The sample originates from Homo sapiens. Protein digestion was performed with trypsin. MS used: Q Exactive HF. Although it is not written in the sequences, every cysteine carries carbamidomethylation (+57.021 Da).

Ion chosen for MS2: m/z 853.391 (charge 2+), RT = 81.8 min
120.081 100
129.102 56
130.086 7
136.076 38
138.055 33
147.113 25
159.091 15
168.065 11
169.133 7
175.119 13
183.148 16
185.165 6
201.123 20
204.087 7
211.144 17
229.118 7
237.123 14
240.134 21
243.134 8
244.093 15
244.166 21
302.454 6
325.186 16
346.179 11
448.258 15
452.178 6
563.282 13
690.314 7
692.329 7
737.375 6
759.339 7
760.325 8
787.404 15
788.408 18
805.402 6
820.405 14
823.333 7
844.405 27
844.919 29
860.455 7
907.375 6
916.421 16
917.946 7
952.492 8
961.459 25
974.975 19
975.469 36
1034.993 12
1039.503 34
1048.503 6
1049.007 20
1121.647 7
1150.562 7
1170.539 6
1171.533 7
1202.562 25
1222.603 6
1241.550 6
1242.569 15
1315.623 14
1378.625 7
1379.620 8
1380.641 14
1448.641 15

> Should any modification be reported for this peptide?
None.

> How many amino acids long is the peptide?
Its length is 14 residues.

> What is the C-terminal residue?
Lysine, i.e. K.

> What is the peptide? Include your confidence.
EKDMYSFLEDMGLK
How sure: very high, 99%
Could also be: none found

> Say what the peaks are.
  120.081 F immonium
  129.102 y1-H2O
  130.086 y1-NH3
  136.076 Y immonium
  147.113 y1
  240.134 b2-H2O
  448.258 y4
  563.282 y5
  692.329 y6
  787.404 y7-H2O
  805.402 y7
  844.405 prec-H2O++
  952.492 y8
  1039.503 y9
  1202.562 y10
  1315.623 y11-H2O
  1448.641 y12

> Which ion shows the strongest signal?
The peak at m/z 120.081 comes from F immonium, that is, the immonium ion of phenylalanine.